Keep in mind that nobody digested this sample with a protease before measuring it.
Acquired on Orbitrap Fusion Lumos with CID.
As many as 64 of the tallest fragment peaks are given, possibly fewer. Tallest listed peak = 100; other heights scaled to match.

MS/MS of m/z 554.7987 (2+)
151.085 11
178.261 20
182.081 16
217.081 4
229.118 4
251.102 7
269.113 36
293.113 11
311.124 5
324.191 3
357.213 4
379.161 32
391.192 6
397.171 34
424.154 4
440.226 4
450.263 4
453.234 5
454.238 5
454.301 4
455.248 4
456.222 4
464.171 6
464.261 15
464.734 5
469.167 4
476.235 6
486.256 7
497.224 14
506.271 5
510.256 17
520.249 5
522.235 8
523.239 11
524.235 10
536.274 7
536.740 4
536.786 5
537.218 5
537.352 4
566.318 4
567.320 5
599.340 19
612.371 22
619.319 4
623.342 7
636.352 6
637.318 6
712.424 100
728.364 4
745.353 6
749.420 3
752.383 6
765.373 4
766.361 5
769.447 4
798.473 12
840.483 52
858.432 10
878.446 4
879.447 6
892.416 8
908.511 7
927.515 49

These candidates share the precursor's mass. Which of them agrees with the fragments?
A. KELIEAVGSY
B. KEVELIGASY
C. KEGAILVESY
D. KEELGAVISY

Answer: B
Matched b and y ions per candidate: 5 for A, 14 for B, 7 for C and 5 for D.

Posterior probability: 99%
Peak identities:
y1+	182.08
int. EV	229.12
y2-H2O+	251.10
y2+	269.11
b3+	357.21
y4-H2O+	379.16
y4+	397.17
b9++	464.26
b4+	486.26
y5+	510.26
b5+	599.34
y6+	623.34
b6+	712.42
y7+	752.38
b7+	769.45
b8+	840.48
b9+	927.52
Further peaks fit a co-eluting peptide: AEGKLISVEY [z=2] - y2+ 311.12, y4+ 497.22, b6+ 612.37, b8+ 798.47, y8+ 908.51